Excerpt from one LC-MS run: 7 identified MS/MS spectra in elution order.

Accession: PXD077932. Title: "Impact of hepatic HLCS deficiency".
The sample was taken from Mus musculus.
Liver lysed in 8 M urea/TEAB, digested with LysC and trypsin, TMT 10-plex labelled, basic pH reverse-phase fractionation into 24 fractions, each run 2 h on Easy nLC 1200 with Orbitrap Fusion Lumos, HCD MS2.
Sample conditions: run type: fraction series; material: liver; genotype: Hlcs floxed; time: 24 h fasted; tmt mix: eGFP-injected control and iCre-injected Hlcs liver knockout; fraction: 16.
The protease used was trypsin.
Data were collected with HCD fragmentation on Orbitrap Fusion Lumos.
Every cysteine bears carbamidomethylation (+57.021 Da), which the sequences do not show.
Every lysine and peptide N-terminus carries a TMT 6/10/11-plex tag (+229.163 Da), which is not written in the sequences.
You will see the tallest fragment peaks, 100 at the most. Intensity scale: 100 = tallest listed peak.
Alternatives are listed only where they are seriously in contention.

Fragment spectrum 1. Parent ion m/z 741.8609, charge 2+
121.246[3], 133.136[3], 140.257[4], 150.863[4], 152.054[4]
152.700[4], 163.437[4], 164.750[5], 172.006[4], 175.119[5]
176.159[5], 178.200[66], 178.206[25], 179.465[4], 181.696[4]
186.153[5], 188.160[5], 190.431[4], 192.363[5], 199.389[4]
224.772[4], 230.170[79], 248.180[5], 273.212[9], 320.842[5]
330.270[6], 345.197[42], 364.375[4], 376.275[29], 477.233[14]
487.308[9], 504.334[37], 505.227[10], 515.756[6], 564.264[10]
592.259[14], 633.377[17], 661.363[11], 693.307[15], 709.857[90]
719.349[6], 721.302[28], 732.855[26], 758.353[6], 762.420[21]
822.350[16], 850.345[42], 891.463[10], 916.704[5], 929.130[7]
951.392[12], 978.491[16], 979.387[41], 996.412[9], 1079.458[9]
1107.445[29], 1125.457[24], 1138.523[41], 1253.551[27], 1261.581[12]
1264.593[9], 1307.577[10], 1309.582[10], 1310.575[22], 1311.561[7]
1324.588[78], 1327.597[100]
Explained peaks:
- cleaved tag, 230.17
- b1, 345.20
- y1, 376.28
- a2, 477.23
- y2-NH3, 487.31
- y2, 504.33
- b2, 505.23
- a3, 564.26
- b3, 592.26
- y3, 633.38
- a4, 693.31
- b4, 721.30
- precursor-H2O++, 732.86
- y4, 762.42
- a5, 822.35
- b5, 850.35
- y5, 891.46
- a6, 951.39
- y6, 978.49
- b6, 979.39
- b7, 1107.45
- y7, 1138.52
Peptide call: DCSEEEQK
Posterior probability: 99%
Mods: only the fixed ones
Source protein: Ubiquitin carboxyl-terminal hydrolase MINDY-3 (Mindy3, Q9CV28)
Protein positions: 76-83
Residues the ladder does not order: none

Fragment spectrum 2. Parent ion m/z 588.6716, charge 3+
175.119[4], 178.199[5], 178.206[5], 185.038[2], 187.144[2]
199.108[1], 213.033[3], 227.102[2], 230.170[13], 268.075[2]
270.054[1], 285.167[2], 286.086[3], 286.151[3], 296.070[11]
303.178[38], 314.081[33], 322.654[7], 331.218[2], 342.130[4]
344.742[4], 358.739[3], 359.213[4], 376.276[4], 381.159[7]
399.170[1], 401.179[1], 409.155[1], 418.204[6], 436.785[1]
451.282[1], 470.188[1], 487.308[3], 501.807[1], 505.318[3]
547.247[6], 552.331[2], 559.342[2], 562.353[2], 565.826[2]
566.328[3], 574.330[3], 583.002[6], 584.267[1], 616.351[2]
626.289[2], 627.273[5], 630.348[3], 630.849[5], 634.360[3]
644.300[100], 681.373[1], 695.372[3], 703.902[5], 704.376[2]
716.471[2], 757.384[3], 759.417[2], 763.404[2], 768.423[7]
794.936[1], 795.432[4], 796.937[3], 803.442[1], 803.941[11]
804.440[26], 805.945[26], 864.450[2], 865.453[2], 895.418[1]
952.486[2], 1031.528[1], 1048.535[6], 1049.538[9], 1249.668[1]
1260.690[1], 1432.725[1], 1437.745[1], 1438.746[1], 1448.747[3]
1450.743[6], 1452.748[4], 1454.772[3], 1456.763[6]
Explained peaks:
- cleaved tag, 230.17
- a1, 331.22
- b2++, 358.74
- b1, 359.21
- y1, 376.28
- y2-H2O, 487.31
- y2, 505.32
- b6++, 565.83
- y3-H2O, 616.35
- b7++, 630.35
- y3, 634.36
- b2, 716.47
- y4, 763.40
- y5, 864.45
- y7, 1048.54
Peptide call: EKPSTEEEK
Posterior probability: 90%
Mods: only the fixed ones
Source protein: Zinc transporter SLC39A7 (Slc39a7, Q31125)
Protein positions: 280-288
Residues the ladder does not order: P3-S4

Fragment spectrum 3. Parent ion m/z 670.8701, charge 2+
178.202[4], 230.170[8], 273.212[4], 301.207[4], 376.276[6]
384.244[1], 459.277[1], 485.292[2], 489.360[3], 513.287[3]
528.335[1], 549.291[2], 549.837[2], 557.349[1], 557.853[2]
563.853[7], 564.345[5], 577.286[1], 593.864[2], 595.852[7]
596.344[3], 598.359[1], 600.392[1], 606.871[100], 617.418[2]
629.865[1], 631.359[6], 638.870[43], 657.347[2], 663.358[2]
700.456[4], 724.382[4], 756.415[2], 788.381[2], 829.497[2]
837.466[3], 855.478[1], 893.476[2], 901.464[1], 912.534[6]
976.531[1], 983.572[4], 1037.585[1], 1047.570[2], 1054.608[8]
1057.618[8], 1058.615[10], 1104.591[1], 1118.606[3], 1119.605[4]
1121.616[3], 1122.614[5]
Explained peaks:
- cleaved tag, 230.17
- a1, 273.21
- b1, 301.21
- y1, 376.28
- b2-CH4SO, 384.24
- y2, 489.36
- b3-CH4SO, 513.29
- a3, 549.29
- b3, 577.29
- y3-NH3, 600.39
- y3, 617.42
- precursor-CH4SO++, 638.87
- y4-CH4SO, 700.46
- b5-CH4SO, 788.38
- y5-CH4SO, 829.50
- b6-CH4SO, 901.46
- y6-CH4SO, 976.53
Peptide call: AM[Oxidation]EM[Oxidation]QIK
Posterior probability: 90%
Mods: oxidation on M2 and oxidation on M4
Source protein: Serine/threonine-protein kinase TAO3 (Taok3, Q8BYC6)
Protein positions: 714-720
Residues the ladder does not order: M2-E3

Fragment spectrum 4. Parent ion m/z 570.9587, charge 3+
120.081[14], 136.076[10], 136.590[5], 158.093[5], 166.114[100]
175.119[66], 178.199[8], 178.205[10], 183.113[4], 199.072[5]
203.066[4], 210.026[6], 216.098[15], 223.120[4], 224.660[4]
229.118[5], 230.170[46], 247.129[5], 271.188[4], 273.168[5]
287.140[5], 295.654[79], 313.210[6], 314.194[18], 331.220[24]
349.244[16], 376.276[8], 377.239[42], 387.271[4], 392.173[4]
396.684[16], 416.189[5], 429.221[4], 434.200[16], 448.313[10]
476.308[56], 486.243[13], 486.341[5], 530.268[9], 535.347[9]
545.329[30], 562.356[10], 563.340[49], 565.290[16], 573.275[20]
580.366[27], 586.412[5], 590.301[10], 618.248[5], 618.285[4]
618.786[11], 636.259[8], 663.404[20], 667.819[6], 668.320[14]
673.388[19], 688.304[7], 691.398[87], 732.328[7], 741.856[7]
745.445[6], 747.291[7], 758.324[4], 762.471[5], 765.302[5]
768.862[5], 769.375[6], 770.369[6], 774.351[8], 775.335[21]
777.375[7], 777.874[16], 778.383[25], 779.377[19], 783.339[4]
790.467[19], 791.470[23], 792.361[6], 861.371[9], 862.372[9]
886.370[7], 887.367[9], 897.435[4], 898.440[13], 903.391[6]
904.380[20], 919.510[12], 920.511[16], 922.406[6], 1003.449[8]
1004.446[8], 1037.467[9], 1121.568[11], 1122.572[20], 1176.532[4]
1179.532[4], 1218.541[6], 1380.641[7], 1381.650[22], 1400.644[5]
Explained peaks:
- imm(F), 120.08
- y1-NH3, 158.09
- y2++, 166.11
- y1, 175.12
- SD internal, 203.07
- SQ internal, 216.10
- VE internal, 229.12
- cleaved tag, 230.17
- y5-NH3++, 287.14
- y5++, 295.65
- y2-H2O, 313.21
- y2-NH3, 314.19
- y2, 331.22
- a1, 349.24
- b1, 377.24
- y7++, 396.68
- SGDR internal, 416.19
- y3-NH3, 429.22
- a2, 448.31
- b2, 476.31
- y4-NH3, 486.24
- a3, 535.35
- b3-H2O, 545.33
- b3, 563.34
- y5-NH3, 573.28
- y5, 590.30
- y11++, 618.29
- a4, 663.40
- y12++, 667.82
- b4-H2O, 673.39
- y6-NH3, 688.30
- b4, 691.40
- a5, 762.47
- y7-H2O, 774.35
- y7-NH3, 775.34
- b5, 790.47
- y7, 792.36
- y8-H2O, 903.39
- y8-NH3, 904.38
- b6, 919.51
- y9-NH3, 1003.45
- y9-NH3 iso1, 1004.45
- b8, 1121.57
- y11-NH3, 1218.54
- b11, 1380.64
Peptide call: FVSQVESDSGDRR
Posterior probability: 99%
Mods: only the fixed ones
Source protein: Hexokinase-4 (Gck, P52792)
Protein positions: 334-346
Residues the ladder does not order: S7-D8, S9-D11

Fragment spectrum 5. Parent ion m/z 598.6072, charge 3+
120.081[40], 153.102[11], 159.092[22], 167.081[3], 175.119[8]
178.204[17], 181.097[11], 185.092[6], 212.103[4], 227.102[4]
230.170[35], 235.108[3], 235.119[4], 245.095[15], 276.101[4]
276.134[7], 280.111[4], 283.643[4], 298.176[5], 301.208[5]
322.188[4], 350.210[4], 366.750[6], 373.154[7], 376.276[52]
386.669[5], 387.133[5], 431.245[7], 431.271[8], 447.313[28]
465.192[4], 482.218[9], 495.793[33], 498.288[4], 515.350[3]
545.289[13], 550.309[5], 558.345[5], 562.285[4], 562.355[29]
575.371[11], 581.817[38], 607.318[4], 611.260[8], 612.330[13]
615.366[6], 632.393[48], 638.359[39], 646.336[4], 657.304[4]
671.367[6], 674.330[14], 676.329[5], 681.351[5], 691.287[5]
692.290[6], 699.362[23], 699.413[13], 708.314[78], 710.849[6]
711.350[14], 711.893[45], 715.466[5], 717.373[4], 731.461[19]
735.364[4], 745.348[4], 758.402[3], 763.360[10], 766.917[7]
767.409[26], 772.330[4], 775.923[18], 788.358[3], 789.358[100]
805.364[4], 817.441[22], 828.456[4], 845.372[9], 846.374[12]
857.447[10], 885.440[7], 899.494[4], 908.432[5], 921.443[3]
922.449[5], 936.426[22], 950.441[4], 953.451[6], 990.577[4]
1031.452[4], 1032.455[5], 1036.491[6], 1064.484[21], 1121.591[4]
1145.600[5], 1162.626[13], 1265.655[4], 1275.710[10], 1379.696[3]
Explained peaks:
- imm(F), 120.08
- imm(W), 159.09
- y1, 175.12
- cleaved tag, 230.17
- b1, 301.21
- y2, 322.19
- y3-NH3, 465.19
- y3, 482.22
- b3-CH4SO, 498.29
- b3, 562.29
- y4, 611.26
- b4-CH4SO, 612.33
- b4, 676.33
- y5-NH3, 691.29
- b5-CH4SO, 699.36
- y5, 708.31
- a5, 735.36
- b5-H2O, 745.35
- b5, 763.36
- y6, 845.37
- b6-CH4SO, 885.44
- y7, 1031.45
Peptide call: AM[Oxidation]NNSWHPECFR
Posterior probability: 99%
Mods: oxidation on M2
Source protein: LIM and senescent cell antigen-like-containing domain protein 1 (Lims1, Q99JW4)
Protein positions: 85-96
Residues the ladder does not order: M2-N3

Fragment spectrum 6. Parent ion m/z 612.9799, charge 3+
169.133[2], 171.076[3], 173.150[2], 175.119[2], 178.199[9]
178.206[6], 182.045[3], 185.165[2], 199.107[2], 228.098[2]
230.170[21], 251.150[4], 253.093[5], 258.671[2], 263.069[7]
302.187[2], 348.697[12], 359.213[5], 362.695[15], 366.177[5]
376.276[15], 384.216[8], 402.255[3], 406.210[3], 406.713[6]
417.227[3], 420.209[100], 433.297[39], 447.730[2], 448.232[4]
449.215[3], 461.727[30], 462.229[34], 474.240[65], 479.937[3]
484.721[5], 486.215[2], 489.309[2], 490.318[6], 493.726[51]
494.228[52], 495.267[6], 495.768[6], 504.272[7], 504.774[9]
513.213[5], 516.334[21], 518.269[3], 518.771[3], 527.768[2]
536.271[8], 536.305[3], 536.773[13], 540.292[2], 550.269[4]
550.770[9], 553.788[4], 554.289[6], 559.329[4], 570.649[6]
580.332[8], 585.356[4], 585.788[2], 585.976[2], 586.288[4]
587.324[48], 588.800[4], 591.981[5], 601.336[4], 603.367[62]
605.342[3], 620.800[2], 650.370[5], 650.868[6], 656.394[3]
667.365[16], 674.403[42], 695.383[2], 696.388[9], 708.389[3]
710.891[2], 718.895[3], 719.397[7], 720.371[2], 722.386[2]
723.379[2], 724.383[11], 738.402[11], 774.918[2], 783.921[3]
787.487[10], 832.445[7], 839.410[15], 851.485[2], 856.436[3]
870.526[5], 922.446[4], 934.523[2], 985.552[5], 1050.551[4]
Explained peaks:
- cleaved tag, 230.17
- LH internal, 251.15
- HD internal, 253.09
- DM[Oxidation] internal, 263.07
- b1, 359.21
- b4++, 362.70
- DLH internal, 366.18
- y1, 376.28
- b5++, 420.21
- y2, 433.30
- b2, 474.24
- b6-H2O++, 484.72
- b6++, 493.73
- b6++ iso1, 494.23
- LHDM[Oxidation] internal, 513.21
- y3-CH4SO, 516.33
- b7++, 550.27
- a3, 559.33
- y3, 580.33
- b8++, 585.79
- b3, 587.32
- y4-CH4SO, 603.37
- y4, 667.37
- y5-CH4SO, 674.40
- a4, 696.39
- b4, 724.38
- y5, 738.40
- y6-CH4SO, 787.49
- b5, 839.41
- y6, 851.49
- b6-CH4SO, 922.45
- y7-CH4SO, 934.52
Peptide call: EDLHDM[Oxidation]LASM[Oxidation]GK
Posterior probability: 99%
Mods: oxidation on M6 and oxidation on M10
Residues the ladder does not order: none

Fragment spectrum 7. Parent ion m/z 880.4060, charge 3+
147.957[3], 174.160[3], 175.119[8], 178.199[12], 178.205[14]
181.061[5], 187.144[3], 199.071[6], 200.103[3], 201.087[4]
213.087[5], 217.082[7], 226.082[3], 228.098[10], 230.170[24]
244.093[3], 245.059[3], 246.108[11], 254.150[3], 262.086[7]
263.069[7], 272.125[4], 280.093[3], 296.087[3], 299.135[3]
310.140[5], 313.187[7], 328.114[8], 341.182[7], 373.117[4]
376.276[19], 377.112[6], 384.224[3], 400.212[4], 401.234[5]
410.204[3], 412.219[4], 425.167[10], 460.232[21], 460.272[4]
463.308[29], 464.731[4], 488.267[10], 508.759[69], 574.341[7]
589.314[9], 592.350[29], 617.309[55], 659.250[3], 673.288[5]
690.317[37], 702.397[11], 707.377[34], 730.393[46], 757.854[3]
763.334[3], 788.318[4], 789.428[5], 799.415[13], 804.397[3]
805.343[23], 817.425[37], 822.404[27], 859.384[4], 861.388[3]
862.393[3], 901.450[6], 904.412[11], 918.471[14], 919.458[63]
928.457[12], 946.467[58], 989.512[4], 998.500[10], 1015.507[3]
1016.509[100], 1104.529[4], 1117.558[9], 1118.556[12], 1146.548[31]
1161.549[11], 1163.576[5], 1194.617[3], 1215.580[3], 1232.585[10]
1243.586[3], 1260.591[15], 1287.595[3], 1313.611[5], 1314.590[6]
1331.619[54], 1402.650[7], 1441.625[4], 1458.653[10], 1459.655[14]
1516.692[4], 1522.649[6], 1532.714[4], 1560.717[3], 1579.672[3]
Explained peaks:
- SE-H2O internal, 199.07
- EA internal, 201.09
- PD internal, 213.09
- SE internal, 217.08
- EN-H2O internal, 226.08
- cleaved tag, 230.17
- EN internal, 244.09
- NM[Oxidation] internal, 262.09
- M[Oxidation]D internal, 263.07
- PPD internal, 310.14
- PDD internal, 328.11
- y1, 376.28
- NM[Oxidation]D internal, 377.11
- b2, 401.23
- PPDD internal, 425.17
- y6++, 460.23
- a3, 460.27
- y2, 463.31
- b3, 488.27
- y7++, 508.76
- y3-H2O, 574.34
- a4, 589.31
- y3, 592.35
- b4, 617.31
- y10++, 690.32
- a5, 702.40
- y4, 707.38
- b5, 730.39
- a6, 789.43
- b6-H2O, 799.42
- y5-H2O, 804.40
- b6, 817.43
- y5, 822.40
- y6-H2O, 901.45
- a7, 918.47
- y6, 919.46
- b7-H2O, 928.46
- b7, 946.47
- y7-H2O, 998.50
- y7, 1016.51
- y8, 1117.56
- a9, 1118.56
- b9, 1146.55
- y9, 1232.59
- b10, 1260.59
- b12-CH4SO, 1458.65
- b12-CH4SO iso1, 1459.66
- b12, 1522.65
Peptide call: GNSELSEAENM[Oxidation]DTPPDDESK
Posterior probability: 99%
Mods: oxidation on M11
Source protein: Interleukin enhancer-binding factor 3 (Ilf3, Q9Z1X4)
Protein positions: 55-74
Residues the ladder does not order: G1-N2, A8-E9